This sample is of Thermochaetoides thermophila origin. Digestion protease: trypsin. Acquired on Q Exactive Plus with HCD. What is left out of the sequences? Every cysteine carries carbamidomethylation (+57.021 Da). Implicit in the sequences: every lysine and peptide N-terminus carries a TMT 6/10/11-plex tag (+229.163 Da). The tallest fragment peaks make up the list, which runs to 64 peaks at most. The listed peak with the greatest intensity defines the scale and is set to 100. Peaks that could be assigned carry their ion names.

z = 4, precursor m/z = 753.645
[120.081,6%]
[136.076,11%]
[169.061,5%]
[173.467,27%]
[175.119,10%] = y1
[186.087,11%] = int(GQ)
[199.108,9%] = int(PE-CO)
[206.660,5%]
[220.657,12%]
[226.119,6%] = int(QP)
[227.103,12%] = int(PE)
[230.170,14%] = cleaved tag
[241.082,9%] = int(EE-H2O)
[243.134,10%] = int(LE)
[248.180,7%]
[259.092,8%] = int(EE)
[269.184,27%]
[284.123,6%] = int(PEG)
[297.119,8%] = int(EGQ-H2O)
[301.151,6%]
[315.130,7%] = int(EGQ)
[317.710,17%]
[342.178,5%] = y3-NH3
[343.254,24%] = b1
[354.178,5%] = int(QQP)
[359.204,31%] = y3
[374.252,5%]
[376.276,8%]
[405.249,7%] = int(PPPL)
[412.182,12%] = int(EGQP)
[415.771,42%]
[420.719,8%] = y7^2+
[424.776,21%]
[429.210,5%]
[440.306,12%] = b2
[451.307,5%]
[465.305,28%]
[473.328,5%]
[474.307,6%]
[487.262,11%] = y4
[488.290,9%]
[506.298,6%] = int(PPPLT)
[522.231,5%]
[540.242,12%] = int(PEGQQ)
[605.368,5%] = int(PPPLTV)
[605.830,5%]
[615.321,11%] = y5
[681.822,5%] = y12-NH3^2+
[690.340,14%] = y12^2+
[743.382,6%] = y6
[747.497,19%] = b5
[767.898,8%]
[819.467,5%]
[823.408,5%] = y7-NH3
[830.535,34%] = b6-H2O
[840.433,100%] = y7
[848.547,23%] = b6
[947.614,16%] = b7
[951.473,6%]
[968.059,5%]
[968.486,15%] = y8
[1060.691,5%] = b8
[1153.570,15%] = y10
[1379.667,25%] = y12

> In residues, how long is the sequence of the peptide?
Residue count: 25.

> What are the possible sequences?
LPPPLTVLEEEGQPEGQQPQQQPSR - 99%

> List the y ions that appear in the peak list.
y1, y3, y4, y5, y6, y7, y8, y10 and y12.

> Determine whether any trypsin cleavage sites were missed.
None were missed.

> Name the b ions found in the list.
b1, b2, b5, b6, b7 and b8.

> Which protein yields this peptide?
Uncharacterized protein (CTHT_0040850, G0SA34, Chaetomium thermophilum), residues 242 to 266.